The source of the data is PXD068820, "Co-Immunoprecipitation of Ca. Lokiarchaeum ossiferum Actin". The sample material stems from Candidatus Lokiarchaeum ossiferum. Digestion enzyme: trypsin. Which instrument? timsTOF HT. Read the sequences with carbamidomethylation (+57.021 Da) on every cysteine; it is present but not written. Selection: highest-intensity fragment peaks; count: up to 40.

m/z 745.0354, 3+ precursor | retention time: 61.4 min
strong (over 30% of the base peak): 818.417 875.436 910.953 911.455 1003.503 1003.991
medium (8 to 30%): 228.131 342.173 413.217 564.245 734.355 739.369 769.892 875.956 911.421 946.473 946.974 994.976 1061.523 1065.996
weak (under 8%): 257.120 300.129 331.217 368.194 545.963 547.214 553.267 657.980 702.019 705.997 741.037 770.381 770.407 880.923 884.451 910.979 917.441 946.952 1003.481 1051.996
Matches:
- LNNAANPAFNLFWAGWDRR (secure)
Calculated monoisotopic mass: 2232.0977 Da
Share of listed intensity explained: 63%
Bond coverage: 9 of 18
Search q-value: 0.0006
Protein match: Protease 1 (P15636)
Species: Achromobacter lyticus
Termini: one end was not made by the enzyme
Order not shown by the fragments: L1-N2, F9-F12, W13-D17
Annotation:
228.131 b2
300.129 internal NNA
331.217 y2
342.173 b3
413.217 b4
734.355 y11²⁺
739.369 prec-NH3³⁺
769.892 y12²⁺
818.417 y13²⁺
875.436 y14²⁺
910.953 y15²⁺
911.455 y15²⁺ isotope
946.473 y7
994.976 y17-NH3²⁺
1003.503 y17²⁺
1051.996 y18-NH3²⁺